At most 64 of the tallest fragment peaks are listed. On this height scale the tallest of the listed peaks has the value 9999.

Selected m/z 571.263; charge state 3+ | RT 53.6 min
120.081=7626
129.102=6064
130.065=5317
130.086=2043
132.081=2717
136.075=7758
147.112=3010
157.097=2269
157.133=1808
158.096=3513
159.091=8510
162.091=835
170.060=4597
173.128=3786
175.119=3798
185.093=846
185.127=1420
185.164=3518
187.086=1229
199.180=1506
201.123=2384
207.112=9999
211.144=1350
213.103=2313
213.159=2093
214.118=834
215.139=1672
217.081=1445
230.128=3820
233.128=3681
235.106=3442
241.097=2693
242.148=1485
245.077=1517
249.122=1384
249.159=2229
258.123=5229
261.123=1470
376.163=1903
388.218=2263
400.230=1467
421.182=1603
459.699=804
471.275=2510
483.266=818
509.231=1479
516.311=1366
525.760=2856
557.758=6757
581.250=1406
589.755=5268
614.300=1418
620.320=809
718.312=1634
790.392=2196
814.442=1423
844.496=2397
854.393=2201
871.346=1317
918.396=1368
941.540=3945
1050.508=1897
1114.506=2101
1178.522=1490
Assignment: WAYLPYSM(+15.99)HM(+15.99)AGPR (0.90)
Intensity explained: 32% | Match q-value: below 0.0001 | From protein: Sulphate adenylyltransferase catalytic domain-containing protein (PANT1444_LOCUS11597, A0A7S0EPR6) | Position in protein: 61-74 | Species: Phaeocystis antarctica | Order not fixed by the main ion series: P5-Y6, S7-M10, A11-P13
Fragment annotation: 159.09 [immonium W] | 136.08 [immonium Y] | 557.76 [y10-CH4SO++] | 589.76 [y10++] | 258.12 [b2] | 230.13 [a2] | 175.12 [y1] | 854.39 [y8-CH4SO] | 1114.51 [y10-CH4SO] | 421.18 [b3] | 1178.52 [y10] | 509.23 [y13+++] | 400.23 [y4] | 581.25 [y10-NH3++] | 918.40 [y8] | 483.27 [y5-CH4SO] | 459.70 [y8++]

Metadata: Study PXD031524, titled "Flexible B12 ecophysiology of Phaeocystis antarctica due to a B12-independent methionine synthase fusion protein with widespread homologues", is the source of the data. The sample originates from Phaeocystis antarctica. Protease used: trypsin. Instrument of acquisition: Q Exactive.